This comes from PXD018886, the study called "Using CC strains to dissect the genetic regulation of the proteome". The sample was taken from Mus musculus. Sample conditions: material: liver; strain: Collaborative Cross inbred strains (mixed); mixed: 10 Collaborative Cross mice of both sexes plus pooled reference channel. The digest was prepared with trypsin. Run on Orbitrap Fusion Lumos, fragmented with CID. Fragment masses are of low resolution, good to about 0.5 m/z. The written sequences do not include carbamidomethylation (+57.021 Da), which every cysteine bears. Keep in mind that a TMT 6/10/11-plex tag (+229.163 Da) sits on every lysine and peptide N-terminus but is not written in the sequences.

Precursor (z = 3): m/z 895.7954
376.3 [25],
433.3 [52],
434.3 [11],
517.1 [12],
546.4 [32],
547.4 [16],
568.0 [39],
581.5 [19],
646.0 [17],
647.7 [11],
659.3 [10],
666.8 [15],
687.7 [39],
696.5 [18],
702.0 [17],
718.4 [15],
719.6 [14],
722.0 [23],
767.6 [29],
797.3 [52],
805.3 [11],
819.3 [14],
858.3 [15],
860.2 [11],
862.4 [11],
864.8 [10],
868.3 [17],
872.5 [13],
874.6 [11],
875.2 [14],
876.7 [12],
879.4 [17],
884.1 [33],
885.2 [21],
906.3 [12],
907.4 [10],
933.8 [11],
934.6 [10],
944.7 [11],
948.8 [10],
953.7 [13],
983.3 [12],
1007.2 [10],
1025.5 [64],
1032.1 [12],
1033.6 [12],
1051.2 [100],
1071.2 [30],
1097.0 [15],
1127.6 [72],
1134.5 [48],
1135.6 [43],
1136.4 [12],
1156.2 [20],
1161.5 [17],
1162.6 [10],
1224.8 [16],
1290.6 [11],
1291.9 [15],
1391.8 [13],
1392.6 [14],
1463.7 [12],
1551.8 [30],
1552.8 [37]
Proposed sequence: EVFLSNLEETCPMSCILGK
Confidence in the match: very strong
Could also be: none
Chemical formula: C111[13C]8H195N25[15N]2O36S3
Bonds covered: 10 of 18
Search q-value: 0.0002
Protein match: Protein polybromo-1 (Pbrm1, Q8BSQ9)
Position in protein: 1214-1232
Measured neutral mass: 2684.364 Da
Stretches of unproven order: E1-L4, S5-N6, L7-E8, P12-C15
Annotation: y2 (433.3), y8 (1134.5), y8++ (568.0), y13++ (884.1), y3 (546.4), b11 (1551.8), b11-H2O++ (767.6), y1 (376.3), b8++ (581.5), b10++ (696.5), b8 (1161.5), b9++ (646.0), b4 (718.4), b10 M+1 (1392.6), b10 (1391.8), y16-H2O++ (1032.1), y9++ (647.7), y2 M+1 (434.3), b9 (1290.6), b8 M+1 (1162.6), y4 (659.3)